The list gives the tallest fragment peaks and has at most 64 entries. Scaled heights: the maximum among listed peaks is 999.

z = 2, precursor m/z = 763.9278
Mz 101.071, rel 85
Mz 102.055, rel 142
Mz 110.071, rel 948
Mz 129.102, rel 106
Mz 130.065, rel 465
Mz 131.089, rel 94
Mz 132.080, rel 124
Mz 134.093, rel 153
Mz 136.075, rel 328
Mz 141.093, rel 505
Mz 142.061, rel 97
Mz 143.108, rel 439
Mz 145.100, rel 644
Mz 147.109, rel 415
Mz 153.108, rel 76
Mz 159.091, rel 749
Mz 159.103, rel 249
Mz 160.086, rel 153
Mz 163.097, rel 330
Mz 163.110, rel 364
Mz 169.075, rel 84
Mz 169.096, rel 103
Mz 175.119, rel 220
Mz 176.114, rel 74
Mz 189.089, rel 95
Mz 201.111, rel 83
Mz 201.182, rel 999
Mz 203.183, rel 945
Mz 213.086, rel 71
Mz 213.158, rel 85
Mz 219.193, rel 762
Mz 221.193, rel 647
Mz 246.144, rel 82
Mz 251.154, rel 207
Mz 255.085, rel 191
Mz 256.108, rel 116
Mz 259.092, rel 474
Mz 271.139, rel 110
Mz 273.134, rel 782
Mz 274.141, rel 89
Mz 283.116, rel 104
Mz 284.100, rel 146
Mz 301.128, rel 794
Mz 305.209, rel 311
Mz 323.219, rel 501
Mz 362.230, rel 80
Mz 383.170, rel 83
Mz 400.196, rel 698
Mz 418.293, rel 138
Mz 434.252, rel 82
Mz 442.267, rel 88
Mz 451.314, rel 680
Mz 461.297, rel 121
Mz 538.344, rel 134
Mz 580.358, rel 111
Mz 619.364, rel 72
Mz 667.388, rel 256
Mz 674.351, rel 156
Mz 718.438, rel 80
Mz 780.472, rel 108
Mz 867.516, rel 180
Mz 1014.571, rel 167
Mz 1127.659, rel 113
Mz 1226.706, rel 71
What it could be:
1. NWVLFSLSEK[iTRAQ8plex]: 99%
Modifications: an iTRAQ 8-plex tag on K10
Theoretical neutral mass: 1525.8447 Da
Backbone bonds with an ion: 8 of 9
Order taken from the database: N1-W2
Interpreted peaks:
102.055: E immonium
159.091: W immonium
273.134: a2
283.116: b2-H2O
284.100: b2-NH3
301.128: b2
305.209: cleaved tag
383.170: b3-NH3
400.196: b3
434.252: y5²⁺
451.314: y1
580.358: y2
667.388: y3
780.472: y4
1014.571: y6
1127.659: y7

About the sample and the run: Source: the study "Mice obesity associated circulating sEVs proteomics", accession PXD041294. The study asks how obesity changes the protein cargo of circulating small extracellular vesicles (sEVs) and how this affects breast cancer. Plasma sEVs from C57BL/6 mice fed a high fat diet or a matched control diet (4 female and 4 male each) were profiled by iTRAQ 8-plex quantitative proteomics, with all groups pooled into one labelled mixture. Experimental condition: organism: Mus musculus; strain: C57BL/6; material: circulating small extracellular vesicles from blood; extract: ultracentrifugation-purified small extracellular vesicles, tryptic peptides; diet: control diet and high fat diet samples mixed (iTRAQ). Proteins were proteolysed with trypsin. Instrument: Q Exactive.